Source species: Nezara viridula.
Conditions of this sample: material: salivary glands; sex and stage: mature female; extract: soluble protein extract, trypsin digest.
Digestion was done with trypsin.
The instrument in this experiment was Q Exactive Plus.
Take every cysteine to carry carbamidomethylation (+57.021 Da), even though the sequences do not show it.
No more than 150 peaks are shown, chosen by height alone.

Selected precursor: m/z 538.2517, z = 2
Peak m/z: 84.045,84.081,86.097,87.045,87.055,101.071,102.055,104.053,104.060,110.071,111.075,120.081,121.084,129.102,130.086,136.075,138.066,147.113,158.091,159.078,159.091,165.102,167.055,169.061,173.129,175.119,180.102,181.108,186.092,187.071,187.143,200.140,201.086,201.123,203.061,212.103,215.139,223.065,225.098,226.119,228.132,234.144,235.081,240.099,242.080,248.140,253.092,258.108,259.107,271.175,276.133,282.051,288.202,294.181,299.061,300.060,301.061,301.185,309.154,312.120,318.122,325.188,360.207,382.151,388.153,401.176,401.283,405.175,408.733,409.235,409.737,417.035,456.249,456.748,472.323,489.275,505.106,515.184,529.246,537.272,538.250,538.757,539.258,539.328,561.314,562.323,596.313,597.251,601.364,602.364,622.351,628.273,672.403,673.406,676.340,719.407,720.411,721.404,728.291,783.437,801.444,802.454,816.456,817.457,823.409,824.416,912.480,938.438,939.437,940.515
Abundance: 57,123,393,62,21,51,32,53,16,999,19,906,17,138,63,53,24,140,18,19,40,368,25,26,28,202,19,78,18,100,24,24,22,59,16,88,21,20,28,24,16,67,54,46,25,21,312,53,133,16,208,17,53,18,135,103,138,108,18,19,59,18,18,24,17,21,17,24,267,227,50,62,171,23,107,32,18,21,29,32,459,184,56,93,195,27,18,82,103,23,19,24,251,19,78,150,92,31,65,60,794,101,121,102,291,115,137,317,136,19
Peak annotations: 175.119 y1 +R, 561.314 y4 +LIC, 676.340 y5 +D, 823.409 y6 +F, 938.438 y7 +D, 253.092 b2 +HD, 515.184 b4 +FD, 628.273 b5 +L, 158.091 y1-17, 318.122 y2-17, 235.081 b2-18, 382.151 b3-18, 225.098 a2, 529.246 precursor-18^2+, 538.250 precursor^2+, 86.097 imm. L/I, 110.071 imm. H, 120.081 imm. F, 111.075 imm. H isotope, 121.084 imm. F isotope, 562.323 y4 isotope, 824.416 y6 isotope, 939.437 y7 isotope
ID: HDFDLICR
Certainty: almost certain
Mods: only the fixed ones | Molecular formula: C46H70N14O14S | Monoisotopic mass: 1074.4917 Da | Precursor mass error: -2.6 ppm | Intensity explained: 41% | Bond coverage: 6 of 7 | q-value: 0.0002 | Protein match: Serine/threonine-protein phosphatase (NEZAVI_LOCUS3348, A0A9P0E9Q6)
Likely also present: FQEAEAIIR, charge 2, m/z 538.79; its peaks: 276.133 b2, 288.202 y2, 401.283 y3, 405.175 b3, 472.323 y4, 601.364 y5, 672.403 y6, 801.444 y7